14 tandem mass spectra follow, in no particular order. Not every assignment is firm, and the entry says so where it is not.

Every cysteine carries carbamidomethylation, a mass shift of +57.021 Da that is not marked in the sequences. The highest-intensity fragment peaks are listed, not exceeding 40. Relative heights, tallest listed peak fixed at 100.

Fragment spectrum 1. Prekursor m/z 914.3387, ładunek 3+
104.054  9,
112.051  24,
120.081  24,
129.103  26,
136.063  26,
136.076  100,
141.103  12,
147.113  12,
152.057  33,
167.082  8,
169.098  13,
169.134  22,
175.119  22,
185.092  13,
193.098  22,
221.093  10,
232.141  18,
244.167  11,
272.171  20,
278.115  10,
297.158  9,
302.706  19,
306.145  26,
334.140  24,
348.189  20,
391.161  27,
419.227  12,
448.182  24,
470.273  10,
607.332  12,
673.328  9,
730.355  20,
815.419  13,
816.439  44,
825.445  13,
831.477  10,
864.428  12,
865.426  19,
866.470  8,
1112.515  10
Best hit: [+42.0106]-AGYGGYGGGDGGGFMS[+79.9663]GSQQGGS[+79.9663]QAGGSK (45%); alternatively [+42.0106]-AGYGGYGGGDGGGFMSGS[+79.9663]QQGGS[+79.9663]QAGGSK (40%); alternatively [+42.0106]-AGYGGY[+79.9663]GGGDGGGFMSGSQQGGS[+79.9663]QAGGSK (5%)
These differ only in where the modification sits.
Organism: Neurospora crassa
Observed mass: 2739.994 Da
Labelled peaks for the first candidate:
104.054  9 (imm. M),
112.051  24 (unassigned),
120.081  24 (imm. F),
129.103  26 (y1-H2O),
136.063  26 (unassigned),
136.076  100 (imm. Y),
141.103  12 (unassigned),
147.113  12 (y1),
152.057  33 (unassigned),
167.082  8 (unassigned),
169.098  13 (unassigned),
169.134  22 (unassigned),
175.119  22 (unassigned),
185.092  13 (unassigned),
193.098  22 (unassigned),
221.093  10 (unassigned),
232.141  18 (unassigned),
244.167  11 (unassigned),
272.171  20 (unassigned),
278.115  10 (internal GYG),
297.158  9 (unassigned),
302.706  19 (unassigned),
306.145  26 (a3),
334.140  24 (b3),
348.189  20 (y4),
391.161  27 (b4),
419.227  12 (y5),
448.182  24 (b5),
470.273  10 (unassigned),
607.332  12 (unassigned),
673.328  9 (y8-H3PO4),
730.355  20 (y9-H3PO4),
815.419  13 (unassigned),
816.439  44 (unassigned),
825.445  13 (unassigned),
831.477  10 (unassigned),
864.428  12 (unassigned),
865.426  19 (unassigned),
866.470  8 (unassigned),
1112.515  10 (unassigned)

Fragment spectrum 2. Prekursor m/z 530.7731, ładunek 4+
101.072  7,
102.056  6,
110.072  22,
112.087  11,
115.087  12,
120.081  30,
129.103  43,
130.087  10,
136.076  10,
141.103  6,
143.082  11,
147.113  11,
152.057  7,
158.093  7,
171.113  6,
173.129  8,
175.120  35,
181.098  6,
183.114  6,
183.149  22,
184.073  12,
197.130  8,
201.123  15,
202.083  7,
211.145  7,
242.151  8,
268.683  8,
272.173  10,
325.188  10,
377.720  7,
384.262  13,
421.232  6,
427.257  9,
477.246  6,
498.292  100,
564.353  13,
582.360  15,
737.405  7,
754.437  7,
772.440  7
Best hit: KVGVPTPINSSTS[+79.9663]PTANGGKK (80%)
Observed mass: 2119.063 Da
Labelled peaks:
101.072  7 (unassigned),
102.056  6 (unassigned),
110.072  22 (unassigned),
112.087  11 (unassigned),
115.087  12 (unassigned),
120.081  30 (unassigned),
129.103  43 (y1-H2O),
130.087  10 (y1-NH3),
136.076  10 (unassigned),
141.103  6 (unassigned),
143.082  11 (unassigned),
147.113  11 (y1),
152.057  7 (unassigned),
158.093  7 (unassigned),
171.113  6 (unassigned),
173.129  8 (unassigned),
175.120  35 (unassigned),
181.098  6 (unassigned),
183.114  6 (unassigned),
183.149  22 (unassigned),
184.073  12 (unassigned),
197.130  8 (unassigned),
201.123  15 (unassigned),
202.083  7 (unassigned),
211.145  7 (b2-NH3),
242.151  8 (unassigned),
268.683  8 (unassigned),
272.173  10 (unassigned),
325.188  10 (unassigned),
377.720  7 (y8-H2O^2),
384.262  13 (b4),
421.232  6 (y9-H3PO4^2),
427.257  9 (unassigned),
477.246  6 (unassigned),
498.292  100 (unassigned),
564.353  13 (b6-H2O),
582.360  15 (b6),
737.405  7 (unassigned),
754.437  7 (unassigned),
772.440  7 (y8)

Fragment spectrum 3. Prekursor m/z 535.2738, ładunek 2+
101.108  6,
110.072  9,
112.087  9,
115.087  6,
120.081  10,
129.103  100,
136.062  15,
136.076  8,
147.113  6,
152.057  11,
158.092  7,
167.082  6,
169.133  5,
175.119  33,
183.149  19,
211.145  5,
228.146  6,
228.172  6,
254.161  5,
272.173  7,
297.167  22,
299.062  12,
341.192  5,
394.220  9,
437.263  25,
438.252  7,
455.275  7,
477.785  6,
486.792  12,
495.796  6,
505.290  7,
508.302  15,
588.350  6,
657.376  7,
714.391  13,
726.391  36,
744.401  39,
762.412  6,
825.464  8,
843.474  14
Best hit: KVSS[+79.9663]TQALR (80%); alternatively KVS[+79.9663]STQALR (15%)
These differ only in where the modification sits.
Organism: Neurospora crassa
Observed mass: 1068.533 Da
Labelled peaks for the first candidate:
101.108  6 (a1),
110.072  9 (unassigned),
112.087  9 (imm. R-NH3),
115.087  6 (unassigned),
120.081  10 (unassigned),
129.103  100 (unassigned),
136.062  15 (unassigned),
136.076  8 (unassigned),
147.113  6 (unassigned),
152.057  11 (unassigned),
158.092  7 (y1-NH3),
167.082  6 (unassigned),
169.133  5 (unassigned),
175.119  33 (y1),
183.149  19 (unassigned),
211.145  5 (b2-NH3),
228.146  6 (unassigned),
228.172  6 (b2),
254.161  5 (unassigned),
272.173  7 (unassigned),
297.167  22 (unassigned),
299.062  12 (unassigned),
341.192  5 (unassigned),
394.220  9 (unassigned),
437.263  25 (unassigned),
438.252  7 (unassigned),
455.275  7 (unassigned),
477.785  6 (unassigned),
486.792  12 (unassigned),
495.796  6 (unassigned),
505.290  7 (unassigned),
508.302  15 (unassigned),
588.350  6 (y5),
657.376  7 (y6-H3PO4),
714.391  13 (unassigned),
726.391  36 (unassigned),
744.401  39 (y7-H3PO4),
762.412  6 (unassigned),
825.464  8 (unassigned),
843.474  14 (y8-H3PO4)

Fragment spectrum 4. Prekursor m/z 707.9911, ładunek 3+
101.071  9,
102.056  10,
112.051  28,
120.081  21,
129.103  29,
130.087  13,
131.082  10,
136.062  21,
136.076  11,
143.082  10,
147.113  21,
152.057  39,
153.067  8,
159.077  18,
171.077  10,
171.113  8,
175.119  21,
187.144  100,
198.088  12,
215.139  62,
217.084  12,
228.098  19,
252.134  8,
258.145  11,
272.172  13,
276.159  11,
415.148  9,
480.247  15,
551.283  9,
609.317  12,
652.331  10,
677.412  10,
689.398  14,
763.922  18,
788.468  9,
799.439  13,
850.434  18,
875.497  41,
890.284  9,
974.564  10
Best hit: TGS[+79.9663]TAGGRPIIT[+79.9663]PTTAGFEK (75%); alternatively TGST[+79.9663]AGGRPIIT[+79.9663]PTTAGFEK (20%)
These differ only in where the modification sits.
Organism: Neurospora crassa
Observed mass: 2120.951 Da
Labelled peaks for the first candidate:
101.071  9 (unassigned),
102.056  10 (imm. E),
112.051  28 (unassigned),
120.081  21 (imm. F),
129.103  29 (y1-H2O),
130.087  13 (y1-NH3),
131.082  10 (a2),
136.062  21 (unassigned),
136.076  11 (unassigned),
143.082  10 (unassigned),
147.113  21 (y1),
152.057  39 (unassigned),
153.067  8 (unassigned),
159.077  18 (b2),
171.077  10 (unassigned),
171.113  8 (unassigned),
175.119  21 (unassigned),
187.144  100 (unassigned),
198.088  12 (unassigned),
215.139  62 (unassigned),
217.084  12 (unassigned),
228.098  19 (b3-H3PO4),
252.134  8 (unassigned),
258.145  11 (y2-H2O),
272.172  13 (unassigned),
276.159  11 (y2),
415.148  9 (unassigned),
480.247  15 (y4),
551.283  9 (y5),
609.317  12 (unassigned),
652.331  10 (y6),
677.412  10 (unassigned),
689.398  14 (unassigned),
763.922  18 (y15-H3PO4^2),
788.468  9 (unassigned),
799.439  13 (y16-H3PO4^2),
850.434  18 (y8),
875.497  41 (unassigned),
890.284  9 (unassigned),
974.564  10 (unassigned)

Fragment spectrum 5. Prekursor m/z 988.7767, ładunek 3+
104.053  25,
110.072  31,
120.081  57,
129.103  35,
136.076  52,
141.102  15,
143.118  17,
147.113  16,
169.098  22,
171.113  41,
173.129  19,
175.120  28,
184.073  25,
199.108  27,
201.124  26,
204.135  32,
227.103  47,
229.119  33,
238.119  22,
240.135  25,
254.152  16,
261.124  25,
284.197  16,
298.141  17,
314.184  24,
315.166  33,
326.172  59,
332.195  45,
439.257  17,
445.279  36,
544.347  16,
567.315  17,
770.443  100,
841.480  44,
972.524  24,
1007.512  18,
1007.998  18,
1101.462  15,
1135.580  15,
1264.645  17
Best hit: VAIES[+79.9663]EECNSMLGTVEYMAPEVIQGK (85%); alternatively VAIESEECNSMLGT[+79.9663]VEYMAPEVIQGK (10%)
These differ only in where the modification sits.
Modified residues: phosphorylation on S5
Backbone bonds with an ion: 11 of 25
Organism: Neurospora crassa
Observed mass: 2963.308 Da
Labelled peaks for the first candidate:
104.053  25 (imm. M),
110.072  31 (unassigned),
120.081  57 (unassigned),
129.103  35 (y1-H2O),
136.076  52 (imm. Y),
141.102  15 (internal AP-CO),
143.118  17 (a2),
147.113  16 (y1),
169.098  22 (internal AP),
171.113  41 (b2),
173.129  19 (internal TV-CO),
175.120  28 (unassigned),
184.073  25 (unassigned),
199.108  27 (internal PE-CO),
201.124  26 (internal TV),
204.135  32 (y2),
227.103  47 (internal PE),
229.119  33 (internal VE),
238.119  22 (unassigned),
240.135  25 (unassigned),
254.152  16 (unassigned),
261.124  25 (unassigned),
284.197  16 (b3),
298.141  17 (internal APE),
314.184  24 (y3-H2O),
315.166  33 (y3-NH3),
326.172  59 (internal PEV),
332.195  45 (y3),
439.257  17 (internal PEVI),
445.279  36 (y4),
544.347  16 (y5),
567.315  17 (internal PEVIQ),
770.443  100 (y7),
841.480  44 (y8),
972.524  24 (y9),
1007.512  18 (unassigned),
1007.998  18 (unassigned),
1101.462  15 (b10-H3PO4),
1135.580  15 (y10),
1264.645  17 (unassigned)

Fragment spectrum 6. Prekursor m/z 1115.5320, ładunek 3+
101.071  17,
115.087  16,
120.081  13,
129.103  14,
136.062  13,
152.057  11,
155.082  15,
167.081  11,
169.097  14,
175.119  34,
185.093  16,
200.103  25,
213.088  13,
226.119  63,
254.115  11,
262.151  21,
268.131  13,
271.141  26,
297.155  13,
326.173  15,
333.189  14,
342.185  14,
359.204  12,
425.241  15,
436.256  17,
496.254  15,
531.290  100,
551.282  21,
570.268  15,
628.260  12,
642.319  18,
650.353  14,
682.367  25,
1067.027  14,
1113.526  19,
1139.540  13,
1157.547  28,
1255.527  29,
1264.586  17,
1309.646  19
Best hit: QAAPQPIDVSITLAGPSTEAAAPDTETT[+79.9663]PTASR (60%); alternatively QAAPQPIDVSITLAGPSTEAAAPDTET[+79.9663]TPTASR (20%); alternatively QAAPQPIDVSITLAGPSTEAAAPDT[+79.9663]ETTPTASR (10%)
These differ only in where the modification sits.
Organism: Neurospora crassa
Observed mass: 3343.574 Da
Labelled peaks for the first candidate:
101.071  17 (a1),
115.087  16 (unassigned),
120.081  13 (unassigned),
129.103  14 (unassigned),
136.062  13 (unassigned),
152.057  11 (unassigned),
155.082  15 (internal GP),
167.081  11 (internal PS-H2O),
169.097  14 (internal AP),
175.119  34 (y1),
185.093  16 (internal PS),
200.103  25 (b2),
213.088  13 (internal PD),
226.119  63 (internal PQ),
254.115  11 (b3-NH3),
262.151  21 (y2),
268.131  13 (unassigned),
271.141  26 (b3),
297.155  13 (internal APQ),
326.173  15 (internal PID),
333.189  14 (y3),
342.185  14 (unassigned),
359.204  12 (unassigned),
425.241  15 (internal PIDV),
436.256  17 (internal PQPI),
496.254  15 (b5),
531.290  100 (y5),
551.282  21 (internal PQPID),
570.268  15 (unassigned),
628.260  12 (y11^2),
642.319  18 (unassigned),
650.353  14 (internal PQPIDV),
682.367  25 (unassigned),
1067.027  14 (unassigned),
1113.526  19 (unassigned),
1139.540  13 (unassigned),
1157.547  28 (y11-H3PO4),
1255.527  29 (y11),
1264.586  17 (unassigned),
1309.646  19 (unassigned)

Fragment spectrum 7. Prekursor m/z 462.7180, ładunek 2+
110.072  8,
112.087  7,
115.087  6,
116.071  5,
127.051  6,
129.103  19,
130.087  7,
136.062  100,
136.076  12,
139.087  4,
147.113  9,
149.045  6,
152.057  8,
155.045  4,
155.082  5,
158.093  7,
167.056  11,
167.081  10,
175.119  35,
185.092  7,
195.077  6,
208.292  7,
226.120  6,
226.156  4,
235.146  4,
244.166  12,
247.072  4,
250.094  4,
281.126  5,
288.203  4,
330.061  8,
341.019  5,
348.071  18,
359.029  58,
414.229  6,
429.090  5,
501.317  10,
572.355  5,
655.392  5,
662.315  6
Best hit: GNT[+79.9663]ANVIR (99%)
Modified residues: phosphorylation on T3
Backbone bonds with an ion: 4 of 7
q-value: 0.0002
Organism: Neurospora crassa
Observed mass: 923.421 Da
Labelled peaks:
110.072  8 (unassigned),
112.087  7 (imm. R-NH3),
115.087  6 (unassigned),
116.071  5 (unassigned),
127.051  6 (unassigned),
129.103  19 (unassigned),
130.087  7 (unassigned),
136.062  100 (unassigned),
136.076  12 (unassigned),
139.087  4 (unassigned),
147.113  9 (unassigned),
149.045  6 (unassigned),
152.057  8 (unassigned),
155.045  4 (b2-NH3),
155.082  5 (unassigned),
158.093  7 (y1-NH3),
167.056  11 (unassigned),
167.081  10 (unassigned),
175.119  35 (y1),
185.092  7 (unassigned),
195.077  6 (unassigned),
208.292  7 (unassigned),
226.120  6 (unassigned),
226.156  4 (unassigned),
235.146  4 (unassigned),
244.166  12 (unassigned),
247.072  4 (unassigned),
250.094  4 (unassigned),
281.126  5 (unassigned),
288.203  4 (y2),
330.061  8 (unassigned),
341.019  5 (unassigned),
348.071  18 (unassigned),
359.029  58 (unassigned),
414.229  6 (unassigned),
429.090  5 (unassigned),
501.317  10 (y4),
572.355  5 (y5),
655.392  5 (y6-H3PO4),
662.315  6 (unassigned)

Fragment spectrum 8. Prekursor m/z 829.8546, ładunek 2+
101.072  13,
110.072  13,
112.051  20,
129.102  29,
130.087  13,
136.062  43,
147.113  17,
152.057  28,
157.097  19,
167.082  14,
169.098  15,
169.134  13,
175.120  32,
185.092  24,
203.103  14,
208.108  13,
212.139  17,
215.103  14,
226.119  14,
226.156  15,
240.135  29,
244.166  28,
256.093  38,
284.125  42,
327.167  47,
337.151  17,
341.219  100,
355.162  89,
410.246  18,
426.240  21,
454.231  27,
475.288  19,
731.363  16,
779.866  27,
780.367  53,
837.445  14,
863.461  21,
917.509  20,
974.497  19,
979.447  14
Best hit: VDS[+79.9663]AVQGLEATS[+79.9663]PPK (95%)
Modified residues: phosphorylation on S3 and phosphorylation on S12
Backbone bonds with an ion: 5 of 14
Organism: Neurospora crassa
Observed mass: 1657.695 Da
Labelled peaks:
101.072  13 (imm. Q),
110.072  13 (unassigned),
112.051  20 (unassigned),
129.102  29 (y1-H2O),
130.087  13 (y1-NH3),
136.062  43 (unassigned),
147.113  17 (y1),
152.057  28 (unassigned),
157.097  19 (unassigned),
167.082  14 (unassigned),
169.098  15 (unassigned),
169.134  13 (unassigned),
175.120  32 (unassigned),
185.092  24 (unassigned),
203.103  14 (unassigned),
208.108  13 (unassigned),
212.139  17 (unassigned),
215.103  14 (b2),
226.119  14 (unassigned),
226.156  15 (y2-H2O),
240.135  29 (unassigned),
244.166  28 (y2),
256.093  38 (unassigned),
284.125  42 (b3-H3PO4),
327.167  47 (unassigned),
337.151  17 (unassigned),
341.219  100 (y3),
355.162  89 (b4-H3PO4),
410.246  18 (unassigned),
426.240  21 (unassigned),
454.231  27 (b5-H3PO4),
475.288  19 (unassigned),
731.363  16 (unassigned),
779.866  27 (unassigned),
780.367  53 (unassigned),
837.445  14 (unassigned),
863.461  21 (unassigned),
917.509  20 (unassigned),
974.497  19 (unassigned),
979.447  14 (y9)

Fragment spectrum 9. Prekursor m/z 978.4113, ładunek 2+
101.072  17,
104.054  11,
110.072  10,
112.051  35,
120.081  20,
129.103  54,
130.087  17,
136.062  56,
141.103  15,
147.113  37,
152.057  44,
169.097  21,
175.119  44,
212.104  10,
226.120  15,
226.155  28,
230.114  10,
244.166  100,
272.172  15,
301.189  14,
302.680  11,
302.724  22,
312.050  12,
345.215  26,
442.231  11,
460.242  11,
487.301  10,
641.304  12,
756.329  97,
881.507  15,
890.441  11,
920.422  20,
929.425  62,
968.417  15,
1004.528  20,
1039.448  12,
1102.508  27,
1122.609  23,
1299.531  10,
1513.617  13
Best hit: S[+79.9663]RNATEDPDAMEVDTPK (65%); alternatively SRNAT[+79.9663]EDPDAMEVDTPK (25%)
These differ only in where the modification sits.
Organism: Neurospora crassa
Observed mass: 1954.808 Da
Labelled peaks for the first candidate:
101.072  17 (unassigned),
104.054  11 (imm. M),
110.072  10 (unassigned),
112.051  35 (unassigned),
120.081  20 (unassigned),
129.103  54 (y1-H2O),
130.087  17 (y1-NH3),
136.062  56 (unassigned),
141.103  15 (unassigned),
147.113  37 (y1),
152.057  44 (unassigned),
169.097  21 (unassigned),
175.119  44 (unassigned),
212.104  10 (unassigned),
226.120  15 (unassigned),
226.155  28 (y2-H2O),
230.114  10 (unassigned),
244.166  100 (y2),
272.172  15 (unassigned),
301.189  14 (unassigned),
302.680  11 (unassigned),
302.724  22 (unassigned),
312.050  12 (unassigned),
345.215  26 (y3),
442.231  11 (y4-H2O),
460.242  11 (y4),
487.301  10 (unassigned),
641.304  12 (b6-H3PO4),
756.329  97 (b7-H3PO4),
881.507  15 (unassigned),
890.441  11 (y8),
920.422  20 (unassigned),
929.425  62 (parent-H3PO4^2),
968.417  15 (b9-H3PO4),
1004.528  20 (unassigned),
1039.448  12 (b10-H3PO4),
1102.508  27 (y10),
1122.609  23 (unassigned),
1299.531  10 (b12-H3PO4),
1513.617  13 (b14-H3PO4)

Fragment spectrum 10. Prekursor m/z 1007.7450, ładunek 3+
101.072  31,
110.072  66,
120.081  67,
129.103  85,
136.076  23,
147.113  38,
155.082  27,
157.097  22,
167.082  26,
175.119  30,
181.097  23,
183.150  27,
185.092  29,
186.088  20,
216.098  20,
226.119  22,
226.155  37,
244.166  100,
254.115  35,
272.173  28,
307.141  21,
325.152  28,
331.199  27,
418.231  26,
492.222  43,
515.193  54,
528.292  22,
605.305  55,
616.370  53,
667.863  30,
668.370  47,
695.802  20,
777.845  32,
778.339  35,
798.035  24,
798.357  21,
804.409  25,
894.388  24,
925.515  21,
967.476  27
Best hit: [-17.0265]-QGTM[+15.9949]DPGAHELPGS[+79.9663]DTEDHYSDAISSPK (50%); alternatively [-17.0265]-QGTM[+15.9949]DPGAHELPGSDT[+79.9663]EDHYSDAISSPK (30%); alternatively [-17.0265]-QGT[+79.9663]M[+15.9949]DPGAHELPGSDTEDHYSDAISSPK (5%)
These differ only in where the modification sits.
Organism: Neurospora crassa
Observed mass: 3020.213 Da
Labelled peaks for the first candidate:
101.072  31 (imm. Q),
110.072  66 (imm. H),
120.081  67 (unassigned),
129.103  85 (y1-H2O),
136.076  23 (imm. Y),
147.113  38 (y1),
155.082  27 (unassigned),
157.097  22 (y3-H2O^2),
167.082  26 (unassigned),
175.119  30 (unassigned),
181.097  23 (unassigned),
183.150  27 (unassigned),
185.092  29 (unassigned),
186.088  20 (unassigned),
216.098  20 (unassigned),
226.119  22 (internal PGA),
226.155  37 (y2-H2O),
244.166  100 (y2),
254.115  35 (unassigned),
272.173  28 (unassigned),
307.141  21 (unassigned),
325.152  28 (unassigned),
331.199  27 (y3),
418.231  26 (y4),
492.222  43 (internal PGAHE),
515.193  54 (unassigned),
528.292  22 (unassigned),
605.305  55 (internal PGAHEL),
616.370  53 (unassigned),
667.863  30 (unassigned),
668.370  47 (unassigned),
695.802  20 (unassigned),
777.845  32 (unassigned),
778.339  35 (unassigned),
798.035  24 (unassigned),
798.357  21 (unassigned),
804.409  25 (y8),
894.388  24 (y17-H3PO4^2),
925.515  21 (unassigned),
967.476  27 (y9)

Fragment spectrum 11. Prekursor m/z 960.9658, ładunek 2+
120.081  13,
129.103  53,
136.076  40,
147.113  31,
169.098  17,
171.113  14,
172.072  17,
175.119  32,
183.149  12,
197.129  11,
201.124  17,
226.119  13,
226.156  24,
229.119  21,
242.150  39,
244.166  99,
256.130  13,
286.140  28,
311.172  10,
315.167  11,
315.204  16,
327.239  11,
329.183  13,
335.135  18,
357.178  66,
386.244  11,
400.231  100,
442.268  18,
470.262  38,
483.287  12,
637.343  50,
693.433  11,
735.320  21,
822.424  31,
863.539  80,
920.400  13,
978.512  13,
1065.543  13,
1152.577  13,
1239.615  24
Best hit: VEQLSKQET[+79.9663]VPGETAPK (75%); alternatively VEQLS[+79.9663]KQETVPGETAPK (10%); alternatively VEQLSKQETVPGET[+79.9663]APK (5%)
These differ only in where the modification sits.
Organism: Neurospora crassa
Observed mass: 1919.917 Da
Labelled peaks for the first candidate:
120.081  13 (unassigned),
129.103  53 (y1-H2O),
136.076  40 (unassigned),
147.113  31 (y1),
169.098  17 (unassigned),
171.113  14 (unassigned),
172.072  17 (unassigned),
175.119  32 (unassigned),
183.149  12 (unassigned),
197.129  11 (unassigned),
201.124  17 (a2),
226.119  13 (unassigned),
226.156  24 (y2-H2O),
229.119  21 (b2),
242.150  39 (unassigned),
244.166  99 (y2),
256.130  13 (unassigned),
286.140  28 (unassigned),
311.172  10 (unassigned),
315.167  11 (unassigned),
315.204  16 (y3),
327.239  11 (unassigned),
329.183  13 (a3),
335.135  18 (unassigned),
357.178  66 (b3),
386.244  11 (unassigned),
400.231  100 (unassigned),
442.268  18 (a4),
470.262  38 (b4),
483.287  12 (unassigned),
637.343  50 (unassigned),
693.433  11 (unassigned),
735.320  21 (unassigned),
822.424  31 (unassigned),
863.539  80 (unassigned),
920.400  13 (unassigned),
978.512  13 (unassigned),
1065.543  13 (unassigned),
1152.577  13 (unassigned),
1239.615  24 (unassigned)

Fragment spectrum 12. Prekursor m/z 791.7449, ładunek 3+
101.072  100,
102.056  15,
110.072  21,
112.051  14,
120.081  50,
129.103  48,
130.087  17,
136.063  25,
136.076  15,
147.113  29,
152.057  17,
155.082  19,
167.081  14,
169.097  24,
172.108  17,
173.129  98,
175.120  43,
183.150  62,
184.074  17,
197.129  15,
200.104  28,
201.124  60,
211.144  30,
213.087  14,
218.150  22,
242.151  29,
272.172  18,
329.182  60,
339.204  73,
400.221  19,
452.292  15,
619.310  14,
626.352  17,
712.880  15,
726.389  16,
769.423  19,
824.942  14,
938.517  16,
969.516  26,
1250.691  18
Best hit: SLQAPIQLSSPAIPRPSS[+79.9663]SSAAK (25%); alternatively SLQAPIQLSSPAIPRPSSS[+79.9663]SAAK (25%); alternatively SLQAPIQLSSPAIPRPS[+79.9663]SSSAAK (20%); alternatively SLQAPIQLSSPAIPRPSSSS[+79.9663]AAK (20%)
These differ only in where the modification sits.
Organism: Neurospora crassa
Observed mass: 2372.213 Da
Labelled peaks for the first candidate:
101.072  100 (imm. Q),
102.056  15 (unassigned),
110.072  21 (unassigned),
112.051  14 (unassigned),
120.081  50 (unassigned),
129.103  48 (y1-H2O),
130.087  17 (y1-NH3),
136.063  25 (unassigned),
136.076  15 (unassigned),
147.113  29 (y1),
152.057  17 (unassigned),
155.082  19 (unassigned),
167.081  14 (unassigned),
169.097  24 (unassigned),
172.108  17 (unassigned),
173.129  98 (a2),
175.120  43 (unassigned),
183.150  62 (unassigned),
184.074  17 (unassigned),
197.129  15 (unassigned),
200.104  28 (unassigned),
201.124  60 (b2),
211.144  30 (unassigned),
213.087  14 (unassigned),
218.150  22 (y2),
242.151  29 (unassigned),
272.172  18 (unassigned),
329.182  60 (b3),
339.204  73 (internal PIQ),
400.221  19 (b4),
452.292  15 (unassigned),
619.310  14 (y7-H3PO4),
626.352  17 (internal PIQLSS),
712.880  15 (y15-H3PO4^2),
726.389  16 (unassigned),
769.423  19 (y16-H3PO4^2),
824.942  14 (unassigned),
938.517  16 (unassigned),
969.516  26 (y10-H3PO4),
1250.691  18 (y13-H3PO4)

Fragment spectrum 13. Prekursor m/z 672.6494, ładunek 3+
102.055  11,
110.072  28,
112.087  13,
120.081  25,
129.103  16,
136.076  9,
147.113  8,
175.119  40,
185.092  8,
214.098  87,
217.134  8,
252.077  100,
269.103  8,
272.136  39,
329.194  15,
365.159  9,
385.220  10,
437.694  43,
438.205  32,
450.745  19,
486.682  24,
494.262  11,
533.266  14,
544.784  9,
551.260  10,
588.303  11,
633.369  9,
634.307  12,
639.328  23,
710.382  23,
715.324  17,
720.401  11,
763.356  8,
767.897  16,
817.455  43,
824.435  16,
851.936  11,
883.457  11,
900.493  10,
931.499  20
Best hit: RDPS[+79.9663]PSHDINPSTAASKR (75%); alternatively RDPSPS[+79.9663]HDINPSTAASKR (10%)
These differ only in where the modification sits.
Organism: Neurospora crassa
Observed mass: 2014.926 Da
Labelled peaks for the first candidate:
102.055  11 (unassigned),
110.072  28 (imm. H),
112.087  13 (imm. R-NH3),
120.081  25 (unassigned),
129.103  16 (unassigned),
136.076  9 (unassigned),
147.113  8 (unassigned),
175.119  40 (y1),
185.092  8 (unassigned),
214.098  87 (unassigned),
217.134  8 (unassigned),
252.077  100 (unassigned),
269.103  8 (unassigned),
272.136  39 (b2),
329.194  15 (unassigned),
365.159  9 (unassigned),
385.220  10 (unassigned),
437.694  43 (b8-H3PO4^2),
438.205  32 (unassigned),
450.745  19 (unassigned),
486.682  24 (b8^2),
494.262  11 (unassigned),
533.266  14 (unassigned),
544.784  9 (unassigned),
551.260  10 (b10-H3PO4^2),
588.303  11 (unassigned),
633.369  9 (y6),
634.307  12 (unassigned),
639.328  23 (unassigned),
710.382  23 (unassigned),
715.324  17 (unassigned),
720.401  11 (y7),
763.356  8 (unassigned),
767.897  16 (unassigned),
817.455  43 (y8),
824.435  16 (unassigned),
851.936  11 (unassigned),
883.457  11 (unassigned),
900.493  10 (unassigned),
931.499  20 (y9)

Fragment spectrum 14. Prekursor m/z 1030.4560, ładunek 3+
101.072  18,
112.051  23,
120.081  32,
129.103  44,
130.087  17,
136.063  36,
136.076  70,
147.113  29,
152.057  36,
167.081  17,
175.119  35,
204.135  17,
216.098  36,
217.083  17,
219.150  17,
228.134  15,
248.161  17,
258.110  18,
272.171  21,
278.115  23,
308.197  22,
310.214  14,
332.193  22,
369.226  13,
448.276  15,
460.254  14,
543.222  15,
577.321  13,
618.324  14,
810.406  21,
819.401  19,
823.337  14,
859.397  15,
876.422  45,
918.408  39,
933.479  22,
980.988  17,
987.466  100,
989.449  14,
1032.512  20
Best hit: VFSGGMDEPSPPISQTSSSIPS[+79.9663]EDESITK (60%)
Observed mass: 3088.346 Da
Labelled peaks:
101.072  18 (imm. Q),
112.051  23 (unassigned),
120.081  32 (imm. F),
129.103  44 (y1-H2O),
130.087  17 (y1-NH3),
136.063  36 (unassigned),
136.076  70 (unassigned),
147.113  29 (y1),
152.057  36 (unassigned),
167.081  17 (unassigned),
175.119  35 (unassigned),
204.135  17 (unassigned),
216.098  36 (unassigned),
217.083  17 (unassigned),
219.150  17 (a2),
228.134  15 (unassigned),
248.161  17 (y2),
258.110  18 (unassigned),
272.171  21 (unassigned),
278.115  23 (unassigned),
308.197  22 (internal PPI),
310.214  14 (unassigned),
332.193  22 (unassigned),
369.226  13 (unassigned),
448.276  15 (y4),
460.254  14 (unassigned),
543.222  15 (y9^2),
577.321  13 (y5),
618.324  14 (unassigned),
810.406  21 (unassigned),
819.401  19 (unassigned),
823.337  14 (b8),
859.397  15 (unassigned),
876.422  45 (unassigned),
918.408  39 (unassigned),
933.479  22 (unassigned),
980.988  17 (unassigned),
987.466  100 (y9-H3PO4),
989.449  14 (unassigned),
1032.512  20 (unassigned)

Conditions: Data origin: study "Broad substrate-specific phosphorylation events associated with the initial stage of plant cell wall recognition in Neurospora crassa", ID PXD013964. Derived from Neurospora crassa. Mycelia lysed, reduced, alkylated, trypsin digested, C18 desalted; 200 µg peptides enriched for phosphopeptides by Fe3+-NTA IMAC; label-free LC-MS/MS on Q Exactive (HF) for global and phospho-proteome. The sample was digested using trypsin.